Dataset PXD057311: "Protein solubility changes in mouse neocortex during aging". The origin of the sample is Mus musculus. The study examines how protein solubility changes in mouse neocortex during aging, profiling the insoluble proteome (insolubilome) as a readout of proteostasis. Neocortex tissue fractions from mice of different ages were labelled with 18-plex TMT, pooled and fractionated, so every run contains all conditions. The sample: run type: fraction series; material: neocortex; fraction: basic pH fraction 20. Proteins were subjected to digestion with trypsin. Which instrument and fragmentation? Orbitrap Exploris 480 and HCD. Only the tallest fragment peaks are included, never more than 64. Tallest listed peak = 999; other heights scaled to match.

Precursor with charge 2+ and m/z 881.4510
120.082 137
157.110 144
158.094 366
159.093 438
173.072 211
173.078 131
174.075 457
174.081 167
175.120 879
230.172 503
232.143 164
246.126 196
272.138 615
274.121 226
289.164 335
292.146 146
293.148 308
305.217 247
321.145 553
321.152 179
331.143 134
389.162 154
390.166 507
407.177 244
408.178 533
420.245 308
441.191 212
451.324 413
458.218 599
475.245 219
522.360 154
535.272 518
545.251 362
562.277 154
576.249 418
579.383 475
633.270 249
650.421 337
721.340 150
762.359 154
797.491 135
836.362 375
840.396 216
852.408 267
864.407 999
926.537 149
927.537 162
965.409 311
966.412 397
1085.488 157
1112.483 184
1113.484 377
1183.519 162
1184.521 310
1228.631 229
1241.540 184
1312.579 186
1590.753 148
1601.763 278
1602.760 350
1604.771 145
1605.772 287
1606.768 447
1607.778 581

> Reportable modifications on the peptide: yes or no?
Yes, list a TMTpro tag on the N-terminus and a TMTpro tag on K11.

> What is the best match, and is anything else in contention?
(+304.21)-DDGEDEFAGAK(+304.21) 0.99

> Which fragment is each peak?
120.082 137 imm(F)
157.110 144 ?
158.094 366 ?
159.093 438 ?
173.072 211 ?
173.078 131 ?
174.075 457 ?
174.081 167 ?
175.120 879 ?
230.172 503 ?
232.143 164 ?
246.126 196 ?
272.138 615 ?
274.121 226 ?
289.164 335 ?
292.146 146 ?
293.148 308 ?
305.217 247 cleaved tag
321.145 553 ?
321.152 179 ?
331.143 134 ?
389.162 154 ?
390.166 507 ?
407.177 244 ?
408.178 533 ?
420.245 308 b1
441.191 212 ?
451.324 413 y1
458.218 599 ?
475.245 219 ?
522.360 154 y2
535.272 518 b2
545.251 362 ?
562.277 154 ?
576.249 418 ?
579.383 475 y3
633.270 249 ?
650.421 337 y4
721.340 150 b4
762.359 154 ?
797.491 135 y5
836.362 375 b5
840.396 216 ?
852.408 267 ?
864.407 999 ?
926.537 149 y6
927.537 162 y6 isotope
965.409 311 b6
966.412 397 ?
1085.488 157 ?
1112.483 184 b7
1113.484 377 ?
1183.519 162 b8
1184.521 310 ?
1228.631 229 ?
1241.540 184 ?
1312.579 186 ?
1590.753 148 ?
1601.763 278 ?
1602.760 350 ?
1604.771 145 ?
1605.772 287 ?
1606.768 447 ?
1607.778 581 ?

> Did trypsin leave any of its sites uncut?
No missed cleavages.